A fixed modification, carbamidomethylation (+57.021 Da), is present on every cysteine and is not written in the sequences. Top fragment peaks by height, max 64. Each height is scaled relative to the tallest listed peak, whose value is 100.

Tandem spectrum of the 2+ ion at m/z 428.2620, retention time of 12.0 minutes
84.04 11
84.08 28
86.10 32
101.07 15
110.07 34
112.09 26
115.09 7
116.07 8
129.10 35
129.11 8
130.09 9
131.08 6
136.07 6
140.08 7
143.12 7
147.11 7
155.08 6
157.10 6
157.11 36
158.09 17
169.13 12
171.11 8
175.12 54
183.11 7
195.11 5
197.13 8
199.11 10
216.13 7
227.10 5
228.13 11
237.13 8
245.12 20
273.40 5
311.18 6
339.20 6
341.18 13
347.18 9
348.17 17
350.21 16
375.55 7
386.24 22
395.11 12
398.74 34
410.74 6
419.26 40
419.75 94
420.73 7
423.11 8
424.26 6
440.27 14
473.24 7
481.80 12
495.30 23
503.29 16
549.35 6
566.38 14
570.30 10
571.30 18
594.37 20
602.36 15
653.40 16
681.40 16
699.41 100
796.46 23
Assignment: RPVAAVSR (secure)
Molecular formula: C36H66N14O10
Theoretical neutral mass: 854.5086 Da
Error: +0.9 ppm
Cleavages seen: 7 of 7
Protein: Leucine rich repeat-containing protein (TGME49_294930, A0A125YW80)
Position in protein: 309-316
Precursor neutral mass: 854.509 Da
Residues whose order the peaks leave open: none
Labelled peaks:
84.04 11 unassigned
84.08 28 unassigned
86.10 32 unassigned
101.07 15 unassigned
110.07 34 unassigned
112.09 26 Imm-R-NH3
115.09 7 unassigned
116.07 8 unassigned
129.10 35 unassigned
129.11 8 a1
130.09 9 unassigned
131.08 6 unassigned
136.07 6 unassigned
140.08 7 unassigned
143.12 7 internal VA-CO
147.11 7 unassigned
155.08 6 unassigned
157.10 6 unassigned
157.11 36 y1-H2O
158.09 17 y1-NH3
169.13 12 internal PV-CO
171.11 8 internal VA
175.12 54 y1
183.11 7 unassigned
195.11 5 unassigned
197.13 8 internal PV
199.11 10 unassigned
216.13 7 unassigned
227.10 5 unassigned
228.13 11 unassigned
237.13 8 b2-NH3
245.12 20 y2-NH3
273.40 5 unassigned
311.18 6 unassigned
339.20 6 internal PVAA
341.18 13 unassigned
347.18 9 unassigned
348.17 17 unassigned
350.21 16 y7++
375.55 7 unassigned
386.24 22 unassigned
395.11 12 unassigned
398.74 34 unassigned
410.74 6 unassigned
419.26 40 prec-H2O++
419.75 94 prec-NH3++
420.73 7 unassigned
423.11 8 unassigned
424.26 6 b4
440.27 14 unassigned
473.24 7 unassigned
481.80 12 unassigned
495.30 23 b5
503.29 16 y5
549.35 6 unassigned
566.38 14 a6
570.30 10 unassigned
571.30 18 unassigned
594.37 20 b6
602.36 15 y6
653.40 16 unassigned
681.40 16 b7
699.41 100 y7
796.46 23 unassigned

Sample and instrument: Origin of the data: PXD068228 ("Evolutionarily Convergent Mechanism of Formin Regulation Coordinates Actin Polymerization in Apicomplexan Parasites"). The sample was prepared from Toxoplasma gondii ME49. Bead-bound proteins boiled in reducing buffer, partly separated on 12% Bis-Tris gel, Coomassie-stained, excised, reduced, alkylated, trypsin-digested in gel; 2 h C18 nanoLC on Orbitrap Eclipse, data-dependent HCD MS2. Digest: trypsin. The instrument was Orbitrap Eclipse.